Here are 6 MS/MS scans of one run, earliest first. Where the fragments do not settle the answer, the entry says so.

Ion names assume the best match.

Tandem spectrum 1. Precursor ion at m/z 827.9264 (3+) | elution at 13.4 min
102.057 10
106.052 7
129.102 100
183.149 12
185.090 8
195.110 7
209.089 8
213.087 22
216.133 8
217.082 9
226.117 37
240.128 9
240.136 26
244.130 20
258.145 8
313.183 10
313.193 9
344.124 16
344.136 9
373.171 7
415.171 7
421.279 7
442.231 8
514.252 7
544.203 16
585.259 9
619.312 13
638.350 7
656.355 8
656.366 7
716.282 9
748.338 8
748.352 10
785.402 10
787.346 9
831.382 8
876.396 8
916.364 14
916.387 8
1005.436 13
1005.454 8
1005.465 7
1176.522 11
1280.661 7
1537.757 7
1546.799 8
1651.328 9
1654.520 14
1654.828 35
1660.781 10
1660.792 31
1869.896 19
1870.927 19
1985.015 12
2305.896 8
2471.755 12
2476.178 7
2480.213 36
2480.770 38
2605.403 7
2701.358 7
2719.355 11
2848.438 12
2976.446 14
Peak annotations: nothing assigned
Top candidate: unassigned

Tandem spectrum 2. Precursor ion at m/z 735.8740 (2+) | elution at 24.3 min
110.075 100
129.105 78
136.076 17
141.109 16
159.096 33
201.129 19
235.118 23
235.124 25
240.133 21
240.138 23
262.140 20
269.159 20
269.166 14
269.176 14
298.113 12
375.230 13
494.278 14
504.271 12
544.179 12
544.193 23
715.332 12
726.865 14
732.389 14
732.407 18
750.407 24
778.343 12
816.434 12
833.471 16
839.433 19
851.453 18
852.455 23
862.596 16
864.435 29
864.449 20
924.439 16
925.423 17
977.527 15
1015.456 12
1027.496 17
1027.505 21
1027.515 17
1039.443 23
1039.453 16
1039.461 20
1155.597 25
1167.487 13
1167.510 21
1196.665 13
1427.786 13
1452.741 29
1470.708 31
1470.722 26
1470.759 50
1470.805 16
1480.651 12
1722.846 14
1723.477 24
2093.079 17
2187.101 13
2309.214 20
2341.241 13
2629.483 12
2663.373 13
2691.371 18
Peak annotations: nothing assigned
Top candidate: none found

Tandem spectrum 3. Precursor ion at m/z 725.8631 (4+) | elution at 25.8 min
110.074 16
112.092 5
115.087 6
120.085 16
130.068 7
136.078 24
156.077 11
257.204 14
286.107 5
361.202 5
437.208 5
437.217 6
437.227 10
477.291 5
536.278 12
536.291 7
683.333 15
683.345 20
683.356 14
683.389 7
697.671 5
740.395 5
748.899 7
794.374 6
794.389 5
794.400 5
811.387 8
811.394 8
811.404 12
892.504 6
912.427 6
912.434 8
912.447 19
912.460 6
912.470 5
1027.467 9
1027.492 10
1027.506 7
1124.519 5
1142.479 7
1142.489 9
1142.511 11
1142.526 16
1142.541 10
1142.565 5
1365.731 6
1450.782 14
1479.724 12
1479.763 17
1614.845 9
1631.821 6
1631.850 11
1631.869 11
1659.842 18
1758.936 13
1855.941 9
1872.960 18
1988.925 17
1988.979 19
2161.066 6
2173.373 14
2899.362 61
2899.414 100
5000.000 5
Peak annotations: nothing assigned
Top candidate: no confident match

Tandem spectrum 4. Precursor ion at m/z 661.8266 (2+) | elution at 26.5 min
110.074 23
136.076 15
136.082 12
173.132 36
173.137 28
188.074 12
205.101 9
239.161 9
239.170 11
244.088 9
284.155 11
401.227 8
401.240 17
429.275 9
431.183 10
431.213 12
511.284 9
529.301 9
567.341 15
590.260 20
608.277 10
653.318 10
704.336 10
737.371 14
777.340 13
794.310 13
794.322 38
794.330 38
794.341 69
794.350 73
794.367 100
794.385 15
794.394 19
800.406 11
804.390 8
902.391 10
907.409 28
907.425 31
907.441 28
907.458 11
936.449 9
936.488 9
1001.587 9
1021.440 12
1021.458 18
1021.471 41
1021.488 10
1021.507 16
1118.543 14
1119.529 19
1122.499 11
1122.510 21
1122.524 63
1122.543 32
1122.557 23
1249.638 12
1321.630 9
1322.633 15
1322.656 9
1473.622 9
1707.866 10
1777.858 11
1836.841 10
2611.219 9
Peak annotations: y(1) 205.101 | y(4) 590.260 | y(6) 794.350 | y(7) 907.441 | y(8) 1021.488 | y(9) 1122.524 | b(5) 529.301 | b(10) 1118.543 | y(6)-17 777.340 | b(3)-18 284.155 | b(5)-18 511.284 | p-17^2 653.318
Top candidate: SITNLGFRDNW [0.99]
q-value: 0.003 | Protein: Protein FAM3C (FAM3C, Q92520) | Stretches of unproven order: S1-I2, G6-F7, R8-N10

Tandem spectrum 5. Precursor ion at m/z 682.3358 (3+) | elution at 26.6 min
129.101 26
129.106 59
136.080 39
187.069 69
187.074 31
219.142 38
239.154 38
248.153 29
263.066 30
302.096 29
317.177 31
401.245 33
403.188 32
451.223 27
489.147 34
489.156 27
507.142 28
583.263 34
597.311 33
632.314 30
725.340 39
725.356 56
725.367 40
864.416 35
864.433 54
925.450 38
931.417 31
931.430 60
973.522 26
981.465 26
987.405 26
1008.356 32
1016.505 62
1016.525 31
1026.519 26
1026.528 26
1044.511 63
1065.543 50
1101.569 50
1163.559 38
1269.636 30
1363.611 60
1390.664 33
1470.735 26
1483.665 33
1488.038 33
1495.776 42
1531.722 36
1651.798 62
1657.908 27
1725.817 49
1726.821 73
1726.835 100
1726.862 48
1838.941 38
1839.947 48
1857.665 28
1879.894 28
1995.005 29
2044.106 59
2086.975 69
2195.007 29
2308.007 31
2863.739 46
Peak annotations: nothing assigned
Top candidate: no confident match

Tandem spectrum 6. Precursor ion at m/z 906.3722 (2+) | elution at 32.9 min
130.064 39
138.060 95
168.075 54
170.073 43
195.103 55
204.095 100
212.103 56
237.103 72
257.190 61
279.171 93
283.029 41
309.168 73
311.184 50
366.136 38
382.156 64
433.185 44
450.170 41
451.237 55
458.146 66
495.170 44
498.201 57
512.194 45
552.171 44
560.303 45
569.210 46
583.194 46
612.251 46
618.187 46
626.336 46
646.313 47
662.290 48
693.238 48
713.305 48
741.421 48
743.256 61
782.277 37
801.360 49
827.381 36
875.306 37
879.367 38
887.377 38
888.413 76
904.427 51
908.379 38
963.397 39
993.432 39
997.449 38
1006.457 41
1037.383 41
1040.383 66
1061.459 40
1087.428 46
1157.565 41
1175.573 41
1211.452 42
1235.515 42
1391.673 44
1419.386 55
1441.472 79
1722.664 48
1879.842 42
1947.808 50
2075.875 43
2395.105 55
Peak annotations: nothing assigned
Top candidate: unassigned

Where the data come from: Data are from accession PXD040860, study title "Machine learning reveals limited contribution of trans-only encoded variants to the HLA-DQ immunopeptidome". Sample organism: Homo sapiens. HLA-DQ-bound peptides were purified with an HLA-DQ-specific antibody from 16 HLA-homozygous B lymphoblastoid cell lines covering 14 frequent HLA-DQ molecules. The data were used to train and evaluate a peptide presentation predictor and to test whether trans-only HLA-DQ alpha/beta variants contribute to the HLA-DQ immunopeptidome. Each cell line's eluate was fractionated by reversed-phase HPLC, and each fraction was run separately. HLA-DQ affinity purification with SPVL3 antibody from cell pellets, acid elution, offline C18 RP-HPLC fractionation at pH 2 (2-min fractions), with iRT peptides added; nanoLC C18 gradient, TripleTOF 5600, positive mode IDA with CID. Sample details: run type: fraction series; strain: IHW09084; material: HLA-homozygous B lymphoblastoid cells; medium: RPMI with 15% fetal bovine serum and sodium pyruvate; extract: HLA-DQ-bound peptides (SPVL3 antibody affinity eluate); fraction: RP-HPLC fraction 23. Protease: none. Run on TripleTOF 5600.